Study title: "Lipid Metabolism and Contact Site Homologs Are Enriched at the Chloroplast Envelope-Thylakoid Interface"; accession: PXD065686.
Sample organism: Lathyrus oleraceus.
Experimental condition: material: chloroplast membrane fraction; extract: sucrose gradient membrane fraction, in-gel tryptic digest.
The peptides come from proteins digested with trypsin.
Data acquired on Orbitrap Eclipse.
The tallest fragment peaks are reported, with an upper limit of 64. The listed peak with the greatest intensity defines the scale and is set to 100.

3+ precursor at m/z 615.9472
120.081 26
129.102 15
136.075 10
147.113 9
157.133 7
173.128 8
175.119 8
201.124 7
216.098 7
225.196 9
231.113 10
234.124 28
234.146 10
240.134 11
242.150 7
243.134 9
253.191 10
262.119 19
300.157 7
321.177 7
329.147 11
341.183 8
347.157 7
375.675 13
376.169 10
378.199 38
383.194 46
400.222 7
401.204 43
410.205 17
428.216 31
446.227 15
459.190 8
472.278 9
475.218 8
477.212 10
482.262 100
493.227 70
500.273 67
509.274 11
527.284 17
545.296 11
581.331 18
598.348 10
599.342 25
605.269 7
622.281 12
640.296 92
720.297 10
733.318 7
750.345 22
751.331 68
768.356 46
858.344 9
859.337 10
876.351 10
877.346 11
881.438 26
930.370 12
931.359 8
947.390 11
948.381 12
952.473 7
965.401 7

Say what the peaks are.
y_1 (147.113); y_2 (234.146); y_3 (321.177); y_4 (378.199); y_5 (493.227); y_6 (640.296); y_7 (768.356); y_8 (881.438); y_9 (952.473); b_2 (262.119); b_4 (477.212); b_5 (605.269); b_6 (720.297); b_9 (965.401); y_1-H2O (129.102); y_5-H2O (475.218); y_6-H2O (622.281); y_7-H2O (750.345); y_7-NH3 (751.331); y_7-H2O++ (375.675); b_8-H2O (876.351); b_9-H2O (947.390); b_9-NH3 (948.381); a_2 (234.124); int. NT (216.098); int. IQ (242.150); int. SAIQ (400.222); imm. F (120.081)

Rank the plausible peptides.
NFNTQDSSAIQFN(deam)GSSK, probability 0.99